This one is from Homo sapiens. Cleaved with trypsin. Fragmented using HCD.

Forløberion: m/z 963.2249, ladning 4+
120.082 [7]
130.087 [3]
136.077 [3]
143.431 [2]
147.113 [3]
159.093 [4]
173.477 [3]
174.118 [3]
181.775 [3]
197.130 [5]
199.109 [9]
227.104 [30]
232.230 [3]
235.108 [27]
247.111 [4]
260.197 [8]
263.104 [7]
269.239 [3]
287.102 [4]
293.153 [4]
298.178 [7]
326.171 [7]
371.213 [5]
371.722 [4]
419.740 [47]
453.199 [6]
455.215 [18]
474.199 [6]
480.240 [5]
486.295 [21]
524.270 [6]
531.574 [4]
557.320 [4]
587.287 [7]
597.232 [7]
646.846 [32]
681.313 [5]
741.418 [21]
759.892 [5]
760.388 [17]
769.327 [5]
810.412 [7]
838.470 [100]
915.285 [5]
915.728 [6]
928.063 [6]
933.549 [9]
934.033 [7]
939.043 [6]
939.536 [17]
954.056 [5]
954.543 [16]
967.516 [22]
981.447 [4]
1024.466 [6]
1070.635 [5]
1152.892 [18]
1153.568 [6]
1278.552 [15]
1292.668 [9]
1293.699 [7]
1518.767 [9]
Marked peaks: F immonium (120.082), y1-NH3 (130.087), y1 (147.113), W immonium (159.093), int PV (197.130), int TP (199.109), int EP (227.104), y2 (260.197), b2-H2O (287.102), int PVT (298.178), int EPV (326.171), y7^2 (371.213), y8^2 (419.740), int PEPE (453.199), int EEPV (455.215), y4 (486.295), y12^2 (646.846), int PEPEVE (681.313), y7 (741.418), y14^2 (759.892), y15^2 (810.412), y8 (838.470), y9 (967.516), y12 (1292.668), y14 (1518.767)
Hits: {"[Acetyl]-DFQTLENWMLQTLNEEPVTPEPEVEPPSAPELK": 0.90}
Formula: C172H261N39O59S | Precursor mass error: +9.4 ppm | Explained intensity: 60% | Backbone bonds with an ion: 9 of 32 | Source protein: Thioredoxin domain-containing protein 5 (TXNDC5, Q8NBS9) | Protein positions: 156-188 | Protein's organism: Homo sapiens | Order taken from the database: D1-V18, P20-E21, P22-V24, P27-A29, P30-E31